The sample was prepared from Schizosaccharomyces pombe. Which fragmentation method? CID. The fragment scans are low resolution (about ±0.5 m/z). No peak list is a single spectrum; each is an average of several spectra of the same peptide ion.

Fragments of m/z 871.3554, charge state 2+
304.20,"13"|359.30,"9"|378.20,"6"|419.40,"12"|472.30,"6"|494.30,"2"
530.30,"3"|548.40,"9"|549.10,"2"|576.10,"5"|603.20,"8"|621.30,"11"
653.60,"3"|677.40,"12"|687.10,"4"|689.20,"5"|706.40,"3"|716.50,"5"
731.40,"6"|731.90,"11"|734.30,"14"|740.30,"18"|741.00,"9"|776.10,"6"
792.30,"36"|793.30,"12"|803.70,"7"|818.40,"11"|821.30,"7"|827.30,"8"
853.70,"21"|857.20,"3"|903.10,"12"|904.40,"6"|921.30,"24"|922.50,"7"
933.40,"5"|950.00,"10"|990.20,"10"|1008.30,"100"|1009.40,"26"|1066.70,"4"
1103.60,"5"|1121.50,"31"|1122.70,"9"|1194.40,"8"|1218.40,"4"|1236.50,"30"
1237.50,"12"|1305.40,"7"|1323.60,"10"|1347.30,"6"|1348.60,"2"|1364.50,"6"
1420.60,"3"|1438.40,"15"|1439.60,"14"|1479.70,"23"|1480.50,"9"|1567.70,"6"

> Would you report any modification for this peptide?
No, there is none to report.

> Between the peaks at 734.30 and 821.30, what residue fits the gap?
With a residue mass of 87.03, serine (S) matches the gap of 87.00.

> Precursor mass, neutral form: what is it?
Taking the proton mass 1.00728 off the m/z and then multiplying by 2 gives 1740.696 Da.

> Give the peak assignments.
m/z 304.20: y(2)+
m/z 419.40: y(3)+
m/z 548.40: y(4)+
m/z 677.40: y(5)+
m/z 792.30: y(6)+
m/z 921.30: y(7)+
m/z 1008.30: y(8)+
m/z 1121.50: y(9)+
m/z 1236.50: y(10)+
m/z 1364.50: y(11)+
m/z 1479.70: y(12)+
m/z 740.30: y(12)++
m/z 378.20: b(3)+
m/z 621.30: b(5)+
m/z 734.30: b(6)+
m/z 821.30: b(7)+
m/z 1194.40: b(10)+
m/z 1323.60: b(11)+
m/z 1438.40: b(12)+
m/z 1567.70: b(13)+
m/z 530.30: y(4)-H2O+
m/z 904.40: y(7)-NH3+
m/z 1103.60: y(9)-H2O+
m/z 1218.40: y(10)-H2O+
m/z 731.40: y(12)-H2O++
m/z 603.20: b(5)-H2O+
m/z 716.50: b(6)-H2O+
m/z 933.40: b(8)-NH3+
m/z 1305.40: b(11)-H2O+
m/z 1420.60: b(12)-H2O+
m/z 706.40: a(6)+
m/z 793.30: y(6)+ iso1
m/z 1009.40: y(8)+ iso1
m/z 1122.70: y(9)+ iso1
m/z 1237.50: y(10)+ iso1
m/z 1439.60: b(12)+ iso1
m/z 1480.50: y(12)+ iso1

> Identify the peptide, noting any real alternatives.
YVDQDLSEDEEDER
Probability correct: 99%

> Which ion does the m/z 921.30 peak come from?
The identity of the m/z 921.30 peak is y(7)+: the last 7 residues (EDEEDER), charge 1+.

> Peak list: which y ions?
y2, y3, y4, y5, y6, y7, y8, y9, y10, y11 and y12.

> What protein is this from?
Pre-rRNA-processing protein esf2 (esf2, O74362), residues 16 to 29.

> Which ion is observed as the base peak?
The signal at m/z 1008.30 corresponds to y(8)+, namely the last 8 residues (SEDEEDER), charge 1+.